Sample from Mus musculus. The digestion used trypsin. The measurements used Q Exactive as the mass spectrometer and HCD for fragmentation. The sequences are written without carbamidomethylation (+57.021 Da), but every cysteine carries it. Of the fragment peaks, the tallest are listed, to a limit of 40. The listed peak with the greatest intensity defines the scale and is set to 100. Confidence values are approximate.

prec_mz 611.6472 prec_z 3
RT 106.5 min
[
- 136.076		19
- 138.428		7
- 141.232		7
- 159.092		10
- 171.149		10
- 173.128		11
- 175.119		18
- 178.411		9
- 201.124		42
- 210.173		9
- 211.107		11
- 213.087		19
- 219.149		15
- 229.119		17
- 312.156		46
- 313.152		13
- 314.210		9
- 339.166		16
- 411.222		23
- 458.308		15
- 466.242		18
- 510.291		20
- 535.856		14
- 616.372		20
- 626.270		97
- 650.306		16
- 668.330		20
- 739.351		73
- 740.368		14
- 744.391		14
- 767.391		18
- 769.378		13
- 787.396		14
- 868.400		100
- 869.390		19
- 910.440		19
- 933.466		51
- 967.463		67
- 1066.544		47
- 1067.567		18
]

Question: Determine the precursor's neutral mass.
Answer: Applying (m/z − 1.00728) × 3 yields 1831.920 Da.

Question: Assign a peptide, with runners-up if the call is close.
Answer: EVQPDVVVVELCQYR [99%]

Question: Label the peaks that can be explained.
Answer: 175.119 -> y1, 466.242 -> y3, 626.270 -> y4, 739.351 -> y5, 868.400 -> y6, 967.463 -> y7, 1066.544 -> y8, 229.119 -> b2, 668.330 -> b6, 767.391 -> b7, 211.107 -> b2-H2O, 339.166 -> b3-H2O, 650.306 -> b6-H2O, 201.124 -> a2, 213.087 -> PD internal, 312.156 -> PDV internal, 411.222 -> PDVV internal, 510.291 -> PDVVV internal, 136.076 -> immonium Y

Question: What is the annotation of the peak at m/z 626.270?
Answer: m/z 626.270 is labelled y4, which refers to the last 4 residues (CQYR), charge 1+.